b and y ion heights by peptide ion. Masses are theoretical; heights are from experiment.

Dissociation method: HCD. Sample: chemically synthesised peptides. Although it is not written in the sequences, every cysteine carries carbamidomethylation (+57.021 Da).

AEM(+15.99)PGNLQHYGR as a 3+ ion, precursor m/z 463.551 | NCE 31
175.119 225 y1
201.087 435 b2
232.140 130 y2
266.635 71 y4(2+)
330.664 2 y5(2+)
348.122 111 b3
387.206 26 y6(2+)
395.204 229 y3
444.228 35 y7(2+)
472.738 194 y8(2+)
502.197 3 b5
521.265 999 y9(2+)
532.263 288 y4
594.783 82 y10(2+)
616.240 3 b6
660.321 218 y5
773.405 71 y6
887.448 87 y7
944.470 113 y8
1041.522 37 y9

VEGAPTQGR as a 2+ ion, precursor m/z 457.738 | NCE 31
175.119 383 y1
229.118 479 b2
232.140 62 y2
279.653 256 y5(2+)
286.140 445 b3
315.172 37 y6(2+)
357.177 112 b4
360.199 78 y3
408.204 59 y8(2+)
454.230 4 b5
461.247 120 y4
558.299 999 y5
629.337 263 y6
683.336 63 b7
686.358 962 y7
740.357 16 b8
815.401 264 y8

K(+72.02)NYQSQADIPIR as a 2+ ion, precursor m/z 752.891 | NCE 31
175.119 837 y1
288.203 564 y2
315.166 999 b2
385.256 725 y3
450.251 23 y8(2+)
478.230 560 b3
498.340 704 y4
504.225 782 b8(2+)
613.367 101 y5
652.833 60 y11(2+)
684.404 285 y6
812.462 182 y7
821.379 41 b6
899.495 859 y8
1007.443 74 b8
1027.553 344 y9
1190.616 388 y10
1217.580 12 b10
1304.659 333 y11

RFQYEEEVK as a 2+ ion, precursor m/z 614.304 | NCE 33
147.113 324 y1
246.181 286 y2
304.177 19 b2
362.674 18 b5(2+)
375.224 38 y3
427.196 14 b6(2+)
432.235 65 b3
491.717 9 b7(2+)
504.266 39 y4
595.299 82 b4
633.309 10 y5
724.341 197 b5
796.372 20 y6
853.384 345 b6
924.431 10 y7
982.427 999 b7
1071.499 20 y8
1081.495 241 b8

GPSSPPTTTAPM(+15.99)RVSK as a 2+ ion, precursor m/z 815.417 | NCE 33
147.113 67 y1
155.081 12 b2
234.145 19 y2
426.198 732 b5
523.251 49 b6
602.821 130 y11(2+)
624.299 70 b7
733.403 18 y6
804.440 38 y7
1006.535 534 y9
1107.583 213 y10
1204.635 999 y11

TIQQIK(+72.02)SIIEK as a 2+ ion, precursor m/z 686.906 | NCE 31
147.113 788 y1
215.139 999 b2
276.155 419 y2
295.181 28 y5(2+)
389.239 522 y3
436.248 8 b7(2+)
451.781 55 y7(2+)
471.256 225 b4
502.324 82 y4
579.840 52 y9(2+)
584.340 92 b5
589.356 710 y5
636.382 17 y10(2+)
789.472 819 y6
871.488 135 b7
902.556 441 y7
1030.614 781 y8
1097.656 40 b9
1158.673 369 y9

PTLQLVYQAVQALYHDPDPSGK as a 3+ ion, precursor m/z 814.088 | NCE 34
147.113 140 y1
199.108 298 b2
204.134 175 y2
291.166 125 y3
312.192 89 b3
388.219 999 y4
440.250 318 b4
503.246 23 y5
508.228 28 y9(2+)
553.334 183 b5
600.288 567 y11(2+)
600.299 567 y6
652.403 238 b6
715.326 118 y7
749.370 23 y14(2+)
815.466 59 b7
852.385 197 y8
894.931 66 y16(2+)
943.525 41 b8
944.465 62 y17(2+)
1001.007 41 y18(2+)
1014.562 99 b9
1015.448 223 y9
1128.532 151 y10
1199.569 144 y11
1327.628 109 y12
1426.696 99 y13
1497.733 69 y14
1788.855 36 y16

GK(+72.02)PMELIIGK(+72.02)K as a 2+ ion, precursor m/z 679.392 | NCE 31
147.113 225 y1
258.145 588 b2
347.229 64 y2
355.198 33 b3
404.250 169 y3
436.776 2 y7(2+)
506.281 15 b9(2+)
517.334 253 y4
550.823 502 y9(2+)
615.281 47 b5
630.419 124 y5
650.881 4 y10(2+)
728.365 49 b6
743.503 151 y6
841.449 83 b7
872.545 273 y7
954.533 52 b8
1003.586 124 y8
1100.638 999 y9

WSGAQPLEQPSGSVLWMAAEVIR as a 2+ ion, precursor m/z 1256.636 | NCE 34
175.119 137 y1
274.119 67 b2
288.203 35 y2
331.140 99 b3
387.271 83 y3
402.177 106 b4
516.314 54 y4
530.236 108 b5
587.351 58 y5
658.388 144 y6
740.373 28 b7
789.429 142 y7
869.415 41 b8
975.508 139 y8
997.474 46 b9
1088.592 147 y9
1187.661 37 y10
1274.693 39 y11
1331.714 86 y12
1418.746 80 y13
1515.799 999 y14
1643.857 199 y15
1772.900 86 y16
1983.037 190 y18